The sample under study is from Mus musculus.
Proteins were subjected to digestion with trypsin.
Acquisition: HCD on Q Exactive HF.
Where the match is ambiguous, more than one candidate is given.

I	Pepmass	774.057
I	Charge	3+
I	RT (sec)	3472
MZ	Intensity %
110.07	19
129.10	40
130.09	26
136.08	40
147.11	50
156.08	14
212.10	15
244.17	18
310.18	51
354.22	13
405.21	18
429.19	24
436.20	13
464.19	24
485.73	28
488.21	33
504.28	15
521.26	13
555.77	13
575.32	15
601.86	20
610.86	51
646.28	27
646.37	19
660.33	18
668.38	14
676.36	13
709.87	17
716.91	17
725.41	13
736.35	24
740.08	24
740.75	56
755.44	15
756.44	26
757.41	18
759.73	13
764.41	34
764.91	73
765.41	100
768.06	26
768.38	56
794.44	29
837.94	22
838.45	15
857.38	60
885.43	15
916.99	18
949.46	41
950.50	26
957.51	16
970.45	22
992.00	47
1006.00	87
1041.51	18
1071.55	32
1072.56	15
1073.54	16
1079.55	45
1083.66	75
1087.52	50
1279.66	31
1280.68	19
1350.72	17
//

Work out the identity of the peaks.
y1 +K: 147.11
y2 +Y: 310.18
y5++ +RQI: 354.22
y7 +NE: 950.50
y8 +E: 1079.55
y10 +SL: 1279.66
y11 +A: 1350.72
y15++: 837.94
y17++ +GT: 916.99
b4: 488.21
b6 +GT: 646.28
b9 +PGG: 857.38
b9++: 429.19
b10 +L: 970.45
b10++: 485.73
b11 +A: 1041.51
b11++: 521.26
b17++: 885.43
b18++ +Q: 949.46
b19++ +I: 1006.00
b20++ +Y: 1087.52
y1-H2O: 129.10
y1-NH3: 130.09
y20-H2O++: 1073.54
b12-H2O++: 555.77
prec-H2O+++: 768.06
prec-NH3+++: 768.38
internal-PGG: 212.10
internal-QIY: 405.21
imm Y: 136.08

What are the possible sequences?
  RESDGTPGGLASLENERQIYK | firm

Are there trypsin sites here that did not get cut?
Cleavage did not occur after R1 and R17; the total is 2.